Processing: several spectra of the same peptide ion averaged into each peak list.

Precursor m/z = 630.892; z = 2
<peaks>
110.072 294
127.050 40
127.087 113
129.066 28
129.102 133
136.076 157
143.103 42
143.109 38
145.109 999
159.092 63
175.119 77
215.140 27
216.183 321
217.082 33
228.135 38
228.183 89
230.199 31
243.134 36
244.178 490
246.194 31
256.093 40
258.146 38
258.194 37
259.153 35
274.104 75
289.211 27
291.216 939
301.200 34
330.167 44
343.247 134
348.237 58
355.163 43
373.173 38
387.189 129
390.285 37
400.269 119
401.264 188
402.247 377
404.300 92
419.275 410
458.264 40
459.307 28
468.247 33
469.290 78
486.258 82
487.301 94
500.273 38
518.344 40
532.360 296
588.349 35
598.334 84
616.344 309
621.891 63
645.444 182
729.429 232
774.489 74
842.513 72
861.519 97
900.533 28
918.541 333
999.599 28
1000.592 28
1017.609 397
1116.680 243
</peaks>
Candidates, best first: {"[iTRAQ4plex]-VVGSELIQK[iTRAQ4plex]": "very high"}
Modifications: an iTRAQ 4-plex tag on the N-terminus and an iTRAQ 4-plex tag on K9
Calculated mass: 1259.7693 Da
Residues the ladder does not order: none
Marked peaks: 291.216 is y1, 419.275 is y2, 532.360 is y3, 645.444 is y4, 774.489 is y5, 861.519 is y6, 918.541 is y7, 1017.609 is y8, 244.178 is b1, 343.247 is b2, 400.269 is b3, 487.301 is b4, 616.344 is b5, 729.429 is b6, 842.513 is b7, 401.264 is y2-H2O, 402.247 is y2-NH3, 900.533 is y7-H2O, 999.599 is y8-H2O, 1000.592 is y8-NH3, 469.290 is b4-H2O, 598.334 is b5-H2O, 216.183 is a1, 459.307 is a4, 588.349 is a5, 621.891 is prec-H2O²⁺, 215.140 is internal EL-CO, 217.082 is internal SE, 243.134 is internal EL, 256.093 is internal GSE-H2O, 274.104 is internal GSE, 330.167 is internal SEL, 373.173 is internal VGSE, 387.189 is internal GSEL, 145.109 is intact tag

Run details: Biological source: Plasmodium falciparum. Fragmentation | HCD.